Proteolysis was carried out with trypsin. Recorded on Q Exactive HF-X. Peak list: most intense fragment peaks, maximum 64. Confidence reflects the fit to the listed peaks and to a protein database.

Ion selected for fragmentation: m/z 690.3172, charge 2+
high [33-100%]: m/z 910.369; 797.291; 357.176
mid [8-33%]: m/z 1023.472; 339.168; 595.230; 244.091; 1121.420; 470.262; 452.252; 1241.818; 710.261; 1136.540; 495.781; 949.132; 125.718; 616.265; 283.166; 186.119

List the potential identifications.
ENLLLSDSPSC[Methylthio]R 0.99

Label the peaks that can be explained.
244.091 → b2
339.168 → b3-H2O
357.176 → b3
452.252 → b4-H2O
470.262 → b4
595.230 → y5
710.261 → y6
797.291 → y7
910.369 → y8
1023.472 → y9
1136.540 → y10